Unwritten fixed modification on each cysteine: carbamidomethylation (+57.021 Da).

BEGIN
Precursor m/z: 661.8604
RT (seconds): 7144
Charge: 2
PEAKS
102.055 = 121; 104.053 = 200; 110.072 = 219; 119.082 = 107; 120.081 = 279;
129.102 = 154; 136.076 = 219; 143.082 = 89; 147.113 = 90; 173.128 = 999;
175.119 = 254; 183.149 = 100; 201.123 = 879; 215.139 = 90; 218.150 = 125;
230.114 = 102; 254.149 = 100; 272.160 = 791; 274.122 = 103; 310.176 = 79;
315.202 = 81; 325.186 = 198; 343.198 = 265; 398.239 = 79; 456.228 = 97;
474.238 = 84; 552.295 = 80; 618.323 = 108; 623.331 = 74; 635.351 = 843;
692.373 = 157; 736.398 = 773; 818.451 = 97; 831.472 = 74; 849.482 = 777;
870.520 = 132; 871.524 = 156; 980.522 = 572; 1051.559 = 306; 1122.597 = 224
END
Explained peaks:
ion	m/z
y1 +R	175.119
y5	635.351
y6 +T	736.398
y7 +L	849.482
y8 +M	980.522
y9 +A	1051.559
y10 +A	1122.597
b2 +SL	201.123
b3 +A	272.160
b4 +A	343.198
b5 +M	474.238
y5-NH3	618.323
y7-H2O	831.472
b3-H2O	254.149
b4-H2O	325.186
b5-H2O	456.228
a2	173.128
a4	315.202
internal AA	143.082
internal LT	215.139
internal AAM	274.122
immonium M	104.053
immonium Y	136.076
Proposed peptide: SLAAMLTPYISR (0.99)
Chemical formula: C59H99N15O17S
Precursor mass error: -0.1 ppm
Intensity explained: 79%
Bond coverage: 7 of 11
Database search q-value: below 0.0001

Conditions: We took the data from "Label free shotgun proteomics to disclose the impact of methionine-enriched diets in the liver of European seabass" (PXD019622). Origin (species): Dicentrarchus labrax. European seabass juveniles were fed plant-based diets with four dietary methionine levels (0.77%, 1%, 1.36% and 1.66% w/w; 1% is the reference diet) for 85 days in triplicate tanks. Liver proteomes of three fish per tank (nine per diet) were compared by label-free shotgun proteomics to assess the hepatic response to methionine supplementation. Sample details: material: liver; time: 85 days of feeding. The proteins had been digested by trypsin. Instrument used: Q Exactive.